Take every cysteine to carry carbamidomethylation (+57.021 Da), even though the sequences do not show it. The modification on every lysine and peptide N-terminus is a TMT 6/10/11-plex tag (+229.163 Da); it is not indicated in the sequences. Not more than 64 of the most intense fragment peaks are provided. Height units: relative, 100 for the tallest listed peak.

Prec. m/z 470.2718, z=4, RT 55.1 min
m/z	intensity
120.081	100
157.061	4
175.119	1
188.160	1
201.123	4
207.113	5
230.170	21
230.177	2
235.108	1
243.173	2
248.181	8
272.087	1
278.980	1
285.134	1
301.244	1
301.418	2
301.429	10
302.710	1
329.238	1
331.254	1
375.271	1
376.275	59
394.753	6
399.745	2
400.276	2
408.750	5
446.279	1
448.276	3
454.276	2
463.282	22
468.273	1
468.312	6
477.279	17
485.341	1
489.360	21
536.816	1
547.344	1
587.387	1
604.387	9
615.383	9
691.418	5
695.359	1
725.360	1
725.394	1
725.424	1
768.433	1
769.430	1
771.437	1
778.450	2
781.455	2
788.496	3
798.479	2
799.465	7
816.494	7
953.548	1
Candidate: VRFPSHFSSDLK (99%)
Monoisotopic mass: 1877.0565 Da; Precursor mass error: +0.8 ppm; Explained intensity: 77%; Backbone bonds with an ion: 9 of 11
Ion assignments: 376.275 = y1+ +K, 489.360 = y2+ +L, 604.387 = y3+ +D, 691.418 = y4+ +S, 778.450 = y5+ +S, 329.238 = b1+ +V, 485.341 = b2+ +R, 243.173 = b2++, 816.494 = b5+ +FPS, 408.750 = b5++, 953.548 = b6+ +H, 477.279 = b6++, 695.359 = b10++, 468.312 = b2-NH3+, 615.383 = b3-NH3+, 798.479 = b5-H2O+, 799.465 = b5-NH3+, 399.745 = b5-H2O++, 468.273 = b6-H2O++, 301.244 = a1+, 788.496 = a5+, 207.113 = internal-FS-CO, 235.108 = internal-FS, 285.134 = internal-HF, 120.081 = F immonium, 230.170 = intact tag

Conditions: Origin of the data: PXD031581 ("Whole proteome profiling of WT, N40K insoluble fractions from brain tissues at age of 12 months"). Source organism: Mus musculus. The sample: run type: fraction series; material: hippocampus; time: 12 months of age; extract: RIPA-insoluble fraction (8 M urea, 2% SDS); tmt mix: wild type and N40K transgenic; fraction: 28. The protease used was trypsin. Run on Q Exactive HF, fragmented with HCD.